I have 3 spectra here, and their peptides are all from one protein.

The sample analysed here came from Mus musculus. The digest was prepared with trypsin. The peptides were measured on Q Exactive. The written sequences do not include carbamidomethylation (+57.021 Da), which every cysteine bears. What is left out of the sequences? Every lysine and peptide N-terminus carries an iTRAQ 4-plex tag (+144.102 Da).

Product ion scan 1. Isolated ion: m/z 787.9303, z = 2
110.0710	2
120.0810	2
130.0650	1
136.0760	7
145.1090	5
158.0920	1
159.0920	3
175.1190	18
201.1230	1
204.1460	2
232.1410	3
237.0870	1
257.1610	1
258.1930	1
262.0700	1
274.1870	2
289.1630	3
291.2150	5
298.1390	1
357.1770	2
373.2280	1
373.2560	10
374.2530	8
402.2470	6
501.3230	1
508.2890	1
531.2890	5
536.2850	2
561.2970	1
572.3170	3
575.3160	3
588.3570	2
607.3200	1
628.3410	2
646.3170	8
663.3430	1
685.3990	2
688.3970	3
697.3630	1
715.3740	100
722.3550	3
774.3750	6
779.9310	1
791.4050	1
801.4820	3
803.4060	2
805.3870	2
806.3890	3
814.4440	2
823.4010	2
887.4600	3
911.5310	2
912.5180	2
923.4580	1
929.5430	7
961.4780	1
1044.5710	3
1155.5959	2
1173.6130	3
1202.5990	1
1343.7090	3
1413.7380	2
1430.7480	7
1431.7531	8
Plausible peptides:
* SGLEDQLLSDVVR, probability 0.99
Fragment matches:
whole tag	145.11
y1-17	158.09
y1	175.12
a1	204.15
b1	232.14
y2-17	257.16
y2	274.19
b2	289.16
internal DQL	357.18
y3	373.26
a3	374.25
b3	402.25
b4	531.29
y5	575.32
b5	646.32
y6	688.40
b6	774.38
y7	801.48
b7	887.46
y8-18	911.53
y8-17	912.52
y8	929.54
y9	1044.57
y10-18	1155.60
y10	1173.61
b10	1202.60
y12	1343.71

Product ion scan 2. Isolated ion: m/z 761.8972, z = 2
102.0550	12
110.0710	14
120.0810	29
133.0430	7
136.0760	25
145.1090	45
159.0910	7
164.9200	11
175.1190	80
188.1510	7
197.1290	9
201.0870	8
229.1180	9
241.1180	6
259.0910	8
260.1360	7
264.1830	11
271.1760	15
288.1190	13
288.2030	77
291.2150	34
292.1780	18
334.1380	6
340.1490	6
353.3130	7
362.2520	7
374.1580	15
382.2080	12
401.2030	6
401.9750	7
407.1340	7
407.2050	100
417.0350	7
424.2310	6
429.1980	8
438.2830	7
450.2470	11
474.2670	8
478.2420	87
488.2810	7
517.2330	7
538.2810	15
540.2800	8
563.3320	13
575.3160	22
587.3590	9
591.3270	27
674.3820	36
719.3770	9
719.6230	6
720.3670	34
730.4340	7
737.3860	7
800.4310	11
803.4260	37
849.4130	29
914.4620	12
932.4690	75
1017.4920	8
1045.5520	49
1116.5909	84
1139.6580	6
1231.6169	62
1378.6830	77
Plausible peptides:
* FDALEEVSAELR, probability 0.99
Fragment matches:
imm(E)	102.06
imm(F)	120.08
whole tag	145.11
y1	175.12
internal AE	201.09
internal EV	229.12
internal EE	259.09
a1	264.18
y2-17	271.18
internal SAE	288.12
y2	288.20
b1	292.18
internal SAEL	401.20
b2	407.21
internal DALE	429.20
a3	450.25
b3	478.24
y4	488.28
a4	563.33
y5	575.32
b4	591.33
y6	674.38
b5	720.37
y7	803.43
b6	849.41
y8-18	914.46
y8	932.47
b8-18	1017.49
y9	1045.55
y10	1116.59
y11	1231.62

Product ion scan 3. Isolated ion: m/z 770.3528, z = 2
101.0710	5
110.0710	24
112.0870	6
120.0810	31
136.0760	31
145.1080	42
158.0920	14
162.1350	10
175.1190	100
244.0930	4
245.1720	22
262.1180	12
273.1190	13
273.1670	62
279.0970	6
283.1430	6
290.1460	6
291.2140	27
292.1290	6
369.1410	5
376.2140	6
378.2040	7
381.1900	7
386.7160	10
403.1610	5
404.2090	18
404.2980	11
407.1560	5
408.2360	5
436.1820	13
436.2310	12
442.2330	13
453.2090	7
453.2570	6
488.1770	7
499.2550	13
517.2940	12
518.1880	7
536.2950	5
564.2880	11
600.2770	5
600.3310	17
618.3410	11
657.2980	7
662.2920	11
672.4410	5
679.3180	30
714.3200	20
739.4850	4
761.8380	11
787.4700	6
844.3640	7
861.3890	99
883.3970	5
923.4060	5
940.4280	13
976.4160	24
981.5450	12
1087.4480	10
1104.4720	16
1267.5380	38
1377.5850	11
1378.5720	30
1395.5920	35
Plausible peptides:
* QYQDFGGFYDR, probability 0.99
Fragment matches:
imm(Q)	101.07
imm(R-17)	112.09
imm(F)	120.08
imm(Y)	136.08
whole tag	145.11
y1-17	158.09
y1	175.12
internal QD	244.09
a1	245.17
internal FGG	262.12
y2-17	273.12
b1	273.17
internal YD	279.10
y2	290.15
internal YQ	292.13
internal YQD	407.16
a2	408.24
y3-17	436.18
b2	436.23
y3	453.21
a3	536.30
b3	564.29
y4	600.28
y5	657.30
b4-17	662.29
b4	679.32
y6	714.32
parent-17^2+	761.84
y7-17	844.36
y7	861.39
b7-17	923.41
b7	940.43
y8	976.42
y9-17	1087.45
y9	1104.47
y10	1267.54

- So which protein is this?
  Dynein, axonemal, heavy chain 6 (Dnah6, E9Q0B6).